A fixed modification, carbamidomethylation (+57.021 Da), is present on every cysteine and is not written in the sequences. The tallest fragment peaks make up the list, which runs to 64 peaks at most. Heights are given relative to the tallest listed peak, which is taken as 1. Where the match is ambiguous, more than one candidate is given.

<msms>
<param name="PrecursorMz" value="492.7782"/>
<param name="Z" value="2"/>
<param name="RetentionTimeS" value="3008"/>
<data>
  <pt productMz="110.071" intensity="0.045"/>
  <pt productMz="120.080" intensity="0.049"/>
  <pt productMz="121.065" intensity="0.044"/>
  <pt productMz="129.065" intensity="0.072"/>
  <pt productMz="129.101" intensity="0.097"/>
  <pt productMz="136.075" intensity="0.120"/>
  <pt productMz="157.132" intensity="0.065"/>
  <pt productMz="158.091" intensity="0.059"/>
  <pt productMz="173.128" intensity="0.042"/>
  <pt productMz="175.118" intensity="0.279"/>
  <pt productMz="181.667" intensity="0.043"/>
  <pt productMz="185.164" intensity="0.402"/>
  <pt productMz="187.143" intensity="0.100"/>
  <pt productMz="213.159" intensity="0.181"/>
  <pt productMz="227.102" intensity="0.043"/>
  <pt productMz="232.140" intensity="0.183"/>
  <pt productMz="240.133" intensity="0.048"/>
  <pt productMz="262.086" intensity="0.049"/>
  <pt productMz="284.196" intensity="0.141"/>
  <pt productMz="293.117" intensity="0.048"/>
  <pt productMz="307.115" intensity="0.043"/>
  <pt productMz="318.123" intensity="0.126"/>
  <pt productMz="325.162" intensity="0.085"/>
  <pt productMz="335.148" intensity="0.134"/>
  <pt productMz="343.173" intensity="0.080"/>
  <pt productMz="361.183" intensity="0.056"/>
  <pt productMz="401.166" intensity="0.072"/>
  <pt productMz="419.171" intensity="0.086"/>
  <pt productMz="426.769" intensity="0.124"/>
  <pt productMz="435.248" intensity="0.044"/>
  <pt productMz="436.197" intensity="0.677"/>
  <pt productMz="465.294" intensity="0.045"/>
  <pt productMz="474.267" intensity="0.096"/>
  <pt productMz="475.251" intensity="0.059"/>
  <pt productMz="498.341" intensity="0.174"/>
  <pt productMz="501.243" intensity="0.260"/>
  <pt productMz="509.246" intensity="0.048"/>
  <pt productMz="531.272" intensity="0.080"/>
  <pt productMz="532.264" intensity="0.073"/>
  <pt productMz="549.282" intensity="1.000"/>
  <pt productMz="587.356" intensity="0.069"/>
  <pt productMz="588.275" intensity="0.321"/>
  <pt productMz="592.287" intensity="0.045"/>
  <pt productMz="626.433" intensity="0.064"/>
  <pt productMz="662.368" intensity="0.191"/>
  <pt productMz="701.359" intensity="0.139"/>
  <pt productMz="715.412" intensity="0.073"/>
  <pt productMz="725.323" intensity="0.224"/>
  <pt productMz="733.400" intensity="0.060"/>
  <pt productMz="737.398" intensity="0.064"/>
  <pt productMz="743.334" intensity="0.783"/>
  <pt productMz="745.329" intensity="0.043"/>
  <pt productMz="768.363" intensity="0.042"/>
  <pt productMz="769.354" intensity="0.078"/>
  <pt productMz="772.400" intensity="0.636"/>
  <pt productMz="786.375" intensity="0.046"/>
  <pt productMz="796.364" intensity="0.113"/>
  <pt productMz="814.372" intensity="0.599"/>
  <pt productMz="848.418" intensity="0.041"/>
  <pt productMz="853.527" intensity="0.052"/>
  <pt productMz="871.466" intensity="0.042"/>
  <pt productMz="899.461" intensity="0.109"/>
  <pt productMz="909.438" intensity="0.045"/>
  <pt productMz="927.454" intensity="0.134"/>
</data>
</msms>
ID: LVALSPGDGR
Confidence: confident
Modifications: none
Theoretical neutral mass: 983.5400 Da
Mass error: +1.9 ppm
Cleavages seen: 7 of 9
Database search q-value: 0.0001
From protein: Uncharacterized protein Rv2313c (Rv2313c, P9WLB7)
Protein's organism: Mycobacterium tuberculosis
Annotated peaks:
- 158.091: y_1-NH3
- 175.118: y_1
- 185.164: a_2
- 213.159: b_2
- 232.140: y_2
- 284.196: b_3
- 501.243: y_5
- 588.275: y_6
- 701.359: y_7
- 772.400: y_8
- 871.466: y_9
Probably mixed in: EGRPSTDAILTCR (3+, m/z 492.58): y_2 335.148, b_3 343.173, y_3 436.197, y_4 549.282, y_5 662.368, y_6 733.400, b_7 743.334, b_8 814.372, b_9 927.454

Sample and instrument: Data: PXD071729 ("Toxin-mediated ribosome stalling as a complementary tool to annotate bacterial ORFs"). The specimen is from Mycobacterium tuberculosis H37Rv. The digestion used trypsin. Measured on Orbitrap Eclipse.